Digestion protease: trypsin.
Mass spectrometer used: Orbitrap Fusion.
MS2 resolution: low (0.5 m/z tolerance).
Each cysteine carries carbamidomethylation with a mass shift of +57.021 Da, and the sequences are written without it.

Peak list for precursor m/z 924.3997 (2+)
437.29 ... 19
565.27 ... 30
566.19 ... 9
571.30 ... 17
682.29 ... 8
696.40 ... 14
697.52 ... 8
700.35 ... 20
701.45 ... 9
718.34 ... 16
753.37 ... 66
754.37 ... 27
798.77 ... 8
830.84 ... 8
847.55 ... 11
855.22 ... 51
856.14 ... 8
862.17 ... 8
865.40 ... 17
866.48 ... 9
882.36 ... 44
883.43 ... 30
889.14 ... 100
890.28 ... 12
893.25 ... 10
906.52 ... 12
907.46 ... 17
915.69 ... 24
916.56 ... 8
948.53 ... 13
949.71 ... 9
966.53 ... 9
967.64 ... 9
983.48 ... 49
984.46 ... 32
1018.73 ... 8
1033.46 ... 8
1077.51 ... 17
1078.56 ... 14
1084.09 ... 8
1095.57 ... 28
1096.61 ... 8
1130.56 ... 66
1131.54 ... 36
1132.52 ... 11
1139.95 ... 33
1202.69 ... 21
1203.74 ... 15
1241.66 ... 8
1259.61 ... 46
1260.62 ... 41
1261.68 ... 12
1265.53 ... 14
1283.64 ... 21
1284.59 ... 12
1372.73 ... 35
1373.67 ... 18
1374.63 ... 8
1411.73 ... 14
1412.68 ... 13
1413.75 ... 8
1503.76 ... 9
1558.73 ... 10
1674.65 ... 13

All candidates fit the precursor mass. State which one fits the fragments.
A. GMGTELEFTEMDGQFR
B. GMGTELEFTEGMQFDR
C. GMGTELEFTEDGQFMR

Option: B; peptide: GMGTELEFTEGMQFDR. For the b and y ions, the match counts are 12 for A, 17 for B and 12 for C.

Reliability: 99%
Ion assignments: 437.29 is y3+, 565.27 is y4+, 696.40 is y5+, 753.37 is y6+, 882.36 is y7+, 983.48 is y8+, 1130.56 is y9+, 1259.61 is y10+, 1372.73 is y11+, 830.84 is y14++, 718.34 is b7+, 865.40 is b8+, 966.53 is b9+, 1095.57 is b10+, 1283.64 is b12+, 1411.73 is b13+, 1558.73 is b14+, 1241.66 is y10-H2O+, 571.30 is b6-H2O+, 700.35 is b7-H2O+, 948.53 is b9-H2O+, 1077.51 is b10-H2O+, 1265.53 is b12-H2O+, 915.69 is parent-H2O++, 566.19 is y4+ iso1, 697.52 is y5+ iso1, 701.45 is b7-H2O+ iso1, 754.37 is y6+ iso1, 866.48 is b8+ iso1, 883.43 is y7+ iso1, 949.71 is b9-H2O+ iso1, 984.46 is y8+ iso1, 1078.56 is b10-H2O+ iso1, 1096.61 is b10+ iso1, 1131.54 is y9+ iso1, 1260.62 is y10+ iso1, 1284.59 is b12+ iso1, 1373.67 is y11+ iso1, 1412.68 is b13+ iso1